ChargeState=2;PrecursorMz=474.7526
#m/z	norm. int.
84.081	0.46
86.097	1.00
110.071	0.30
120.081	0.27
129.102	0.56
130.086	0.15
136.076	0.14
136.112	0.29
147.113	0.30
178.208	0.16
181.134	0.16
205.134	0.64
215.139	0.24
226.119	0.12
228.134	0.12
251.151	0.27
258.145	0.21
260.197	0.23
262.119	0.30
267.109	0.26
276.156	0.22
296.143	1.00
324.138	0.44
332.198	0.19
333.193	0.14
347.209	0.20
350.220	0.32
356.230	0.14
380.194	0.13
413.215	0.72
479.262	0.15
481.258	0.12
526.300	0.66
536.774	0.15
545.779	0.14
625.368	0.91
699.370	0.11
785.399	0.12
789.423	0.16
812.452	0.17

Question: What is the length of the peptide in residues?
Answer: 8 residues long.

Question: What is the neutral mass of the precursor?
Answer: 947.491 Da, the result of (m/z minus 1.00728) times 2.

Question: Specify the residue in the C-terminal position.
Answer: K, lysine.

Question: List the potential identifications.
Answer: (ac)-GHSVLHEK
Estimated confidence: 0.90
Could also be: none found

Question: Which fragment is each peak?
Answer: 84.081 -> immonium K-NH3; 86.097 -> immonium L/I; 110.071 -> immonium H; 129.102 -> y1-H2O; 130.086 -> y1-NH3; 147.113 -> y1; 251.151 -> int LH; 258.145 -> y2-H2O; 267.109 -> int HE; 276.156 -> y2; 350.220 -> int VLH; 380.194 -> int LHE; 413.215 -> y3; 479.262 -> int VLHE; 526.300 -> y4; 625.368 -> y5

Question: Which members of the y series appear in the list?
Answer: y1, y2, y3, y4 and y5.

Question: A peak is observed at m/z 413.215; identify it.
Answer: The signal at m/z 413.215 is annotated y3: the last 3 residues (HEK), charge 1+.

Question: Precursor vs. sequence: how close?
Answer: Error +8.6 ppm vs. calculated m/z 474.7485.